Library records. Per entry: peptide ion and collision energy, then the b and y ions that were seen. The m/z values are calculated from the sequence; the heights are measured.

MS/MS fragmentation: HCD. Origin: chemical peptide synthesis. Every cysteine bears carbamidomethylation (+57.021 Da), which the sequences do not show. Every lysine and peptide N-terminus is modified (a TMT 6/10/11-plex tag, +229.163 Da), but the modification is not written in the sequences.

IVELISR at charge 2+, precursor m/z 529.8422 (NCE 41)
(175.1190 550) "y1"
(262.1510 110) "y2"
(343.2543 310) "b1"
(375.2350 50) "y3"
(442.3227 220) "b2"
(488.3191 260) "y4"
(571.3653 1000) "b3"
(617.3617 110) "y5"
(684.4493 650) "b4"
(716.4301 290) "y6"
(797.5334 120) "b5"

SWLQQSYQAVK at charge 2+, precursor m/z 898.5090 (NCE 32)
(317.2022 310) "b1"
(376.2757 1000) "y1"
(475.3441 230) "y2"
(503.2816 350) "b2"
(546.3813 290) "y3"
(616.3656 380) "b3"
(674.4398 200) "y4"
(744.4242 310) "b4"
(837.5032 170) "y5"
(872.4828 280) "b5"
(924.5352 340) "y6"
(959.5148 140) "b6"
(1052.5938 190) "y7"
(1122.5781 100) "b7"
(1180.6523 200) "y8"
(1250.6367 160) "b8"
(1293.7365 170) "y9"
(1321.6738 170) "b9"
(1420.7422 110) "b10"

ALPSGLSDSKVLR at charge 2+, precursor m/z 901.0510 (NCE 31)
(175.1190 130) "y1"
(288.2030 20) "y2"
(301.2073 550) "b1"
(414.2914 930) "b2"
(511.3441 20) "b3"
(598.3762 40) "b4"
(655.3976 30) "b5"
(694.4089 190) "y11²⁺"
(707.9189 10) "b10²⁺"
(750.9510 170) "y12²⁺"
(757.4531 20) "b11²⁺"
(768.4817 50) "b6"
(813.9952 60) "b12²⁺"
(831.5613 500) "y5"
(946.5883 20) "y6"
(970.5406 340) "b8"
(1033.6204 60) "y7"
(1057.5728 10) "b9"
(1146.7043 30) "y8"
(1203.7258 60) "y9"
(1290.7579 60) "y10"
(1387.8107 1000) "y11"
(1414.8306 10) "b10"
(1500.8947 150) "y12"
(1626.9830 60) "b12"

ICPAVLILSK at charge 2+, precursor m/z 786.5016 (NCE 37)
(343.2543 1000) "b1"
(376.2757 400) "y1"
(463.3078 620) "y2"
(503.2849 900) "b2"
(535.3627 10) "y8²⁺"
(576.3918 530) "y3"
(600.3377 30) "b3"
(615.3781 20) "y9²⁺"
(671.3748 310) "b4"
(689.4759 340) "y4"
(770.4432 410) "b5"
(802.5599 390) "y5"
(883.5273 340) "b6"
(901.6284 120) "y6"
(972.6655 50) "y7"
(996.6113 240) "b7"
(1069.7183 390) "y8"
(1109.6954 130) "b8"
(1196.7274 40) "b9"
(1229.7489 240) "y9"

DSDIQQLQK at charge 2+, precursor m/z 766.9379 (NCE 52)
(345.1971 290) "b1"
(376.2757 90) "y1"
(432.2292 120) "b2"
(504.3343 40) "y2"
(547.2561 1000) "b3"
(617.4184 10) "y3"
(660.3402 80) "b4"
(788.3987 60) "b5"
(916.4573 10) "b6"

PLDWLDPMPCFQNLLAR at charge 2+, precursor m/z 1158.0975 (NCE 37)
(175.1190 80) "y1"
(246.1561 20) "y2"
(327.2230 20) "b1"
(359.2401 20) "y3"
(440.3070 90) "b2"
(472.3242 30) "y4"
(555.3340 660) "b3"
(586.3671 20) "y5"
(714.4257 30) "y6"
(741.4133 150) "b4"
(854.4974 90) "b5"
(861.4941 30) "y7"
(969.5243 400) "b6"
(1021.5248 10) "y8"
(1066.5770 20) "b7"
(1118.5775 110) "y9"
(1197.6176 100) "b8"
(1249.6180 20) "y10"
(1346.6708 1000) "y11"
(1461.6978 50) "y12"
(1574.7817 30) "y13"
(1760.8611 60) "y14"

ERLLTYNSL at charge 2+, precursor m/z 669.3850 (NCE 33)
(132.1019 90) "y1"
(219.1339 370) "y2"
(333.1768 110) "y3"
(359.2128 90) "b1"
(371.2447 70) "b4²⁺"
(421.7685 160) "b5²⁺"
(496.2402 20) "y4"
(503.3002 190) "b6²⁺"
(515.3139 70) "b2"
(560.3217 1000) "b7²⁺"
(597.2878 20) "y5"
(603.8376 950) "b8²⁺"
(628.3979 30) "b3"
(741.4821 80) "b4"
(842.5297 80) "b5"
(979.5571 50) "y8"
(1005.5930 110) "b6"
(1119.6360 170) "b7"
(1206.6680 30) "b8"

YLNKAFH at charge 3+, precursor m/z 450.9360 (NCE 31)
(156.0768 790) "y1"
(303.1452 120) "y2"
(374.1823 20) "y3"
(393.2336 130) "b1"
(479.7872 30) "y6²⁺"
(489.3128 700) "b4²⁺"
(506.3176 120) "b2"
(524.8314 1000) "b5²⁺"
(598.3656 690) "b6²⁺"
(620.3605 50) "b3"

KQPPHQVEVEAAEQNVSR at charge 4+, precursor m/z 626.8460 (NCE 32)
(175.1190 40) "y1"
(262.1510 90) "y2"
(302.1641 10) "y5²⁺"
(349.5552 50) "b5³⁺"
(358.2470 50) "b2²⁺"
(361.2194 40) "y3"
(366.6854 10) "y6²⁺"
(392.2414 590) "b6³⁺"
(402.2039 20) "y7²⁺"
(406.7733 20) "b3²⁺"
(425.2642 330) "b7³⁺"
(437.7225 10) "y8²⁺"
(468.2784 1000) "b8³⁺"
(475.2623 130) "y4"
(501.3012 320) "b9³⁺"
(523.8292 480) "b5²⁺"
(544.3154 470) "b10³⁺"
(567.9944 270) "b11³⁺"
(587.8585 230) "b6²⁺"
(591.6735 40) "b12³⁺"
(603.3209 220) "y5"
(634.6877 20) "b13³⁺"
(637.3927 140) "b7²⁺"
(701.9140 290) "b8²⁺"
(715.4867 30) "b2"
(732.3635 240) "y6"
(751.4482 110) "b9²⁺"
(803.4006 270) "y7"
(815.9695 150) "b10²⁺"
(851.4880 110) "b11²⁺"
(874.4377 270) "y8"
(887.0066 50) "b12²⁺"
(951.5279 30) "b13²⁺"
(1003.4803 220) "y9"
(1102.5487 110) "y10"
(1231.5913 90) "y11"
(1330.6598 30) "y12"

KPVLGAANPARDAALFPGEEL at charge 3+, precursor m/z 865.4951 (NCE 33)
(132.1019 40) "y1"
(261.1445 30) "y2"
(294.2177 40) "b1²⁺"
(390.1871 10) "y3"
(392.2783 40) "b3²⁺"
(447.2086 10) "y4"
(448.8203 50) "b4²⁺"
(477.3311 40) "b5²⁺"
(512.8496 70) "b6²⁺"
(544.2613 640) "y5"
(548.3682 80) "b7²⁺"
(587.4281 160) "b1"
(605.3896 120) "b8²⁺"
(691.3297 110) "y6"
(767.4851 20) "b11²⁺"
(783.5493 10) "b3"
(824.9986 70) "b12²⁺"
(860.5172 50) "b13²⁺"
(896.0357 290) "b14²⁺"
(952.5778 720) "b15²⁺"
(1024.6919 10) "b6"
(1026.1119 1000) "b16²⁺"
(1103.1490 60) "b18²⁺"
(1167.6703 90) "b19²⁺"
(1209.7720 20) "b8"
(1232.1917 20) "b20²⁺"
(1385.7059 20) "y13"

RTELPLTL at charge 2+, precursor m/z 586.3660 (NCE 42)
(132.1019 100) "y1"
(233.1496 220) "y2"
(365.2265 250) "b4²⁺"
(386.2713 50) "b1"
(413.7528 1000) "b5²⁺"
(443.2864 30) "y4"
(470.2949 220) "b6²⁺"
(487.3190 20) "b2"
(520.8187 30) "b7²⁺"
(616.3616 190) "b3"
(729.4457 130) "b4"
(826.4984 20) "b5"
(939.5825 40) "b6"